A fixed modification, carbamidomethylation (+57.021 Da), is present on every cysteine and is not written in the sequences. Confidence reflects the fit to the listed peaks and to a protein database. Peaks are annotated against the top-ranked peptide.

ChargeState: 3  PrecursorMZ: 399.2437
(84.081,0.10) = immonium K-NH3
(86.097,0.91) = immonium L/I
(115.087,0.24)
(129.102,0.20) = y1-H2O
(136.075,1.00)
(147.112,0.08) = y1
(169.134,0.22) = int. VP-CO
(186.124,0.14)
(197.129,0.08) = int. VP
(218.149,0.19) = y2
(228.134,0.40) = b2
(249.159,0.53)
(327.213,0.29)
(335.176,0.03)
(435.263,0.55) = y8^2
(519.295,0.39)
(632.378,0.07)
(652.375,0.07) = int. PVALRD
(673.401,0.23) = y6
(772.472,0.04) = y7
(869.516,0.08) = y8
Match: LNVPVALRDAK (confidence 0.99)
Chemical formula: C53H94N16O15 | Calculated mass: 1194.7085 Da | Precursor mass error: +0.7 ppm | Backbone bonds with an ion: 6 of 10 | Species: Pseudomonas putida | Measured neutral mass: 1194.709 Da

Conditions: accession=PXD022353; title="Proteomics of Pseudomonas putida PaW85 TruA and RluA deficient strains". The sample was obtained from Pseudomonas putida KT2440. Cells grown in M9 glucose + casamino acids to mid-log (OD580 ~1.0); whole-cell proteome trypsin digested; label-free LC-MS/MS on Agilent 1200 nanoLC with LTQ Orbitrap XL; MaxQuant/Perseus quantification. Sample details: strain: PaW85 (KT2440 isogenic); material: whole cells; genotype: wild type; medium: M9 glucose + casamino acids; time: mid-log phase. Digestion of the proteins employed trypsin. Instrument of acquisition: LTQ Orbitrap XL.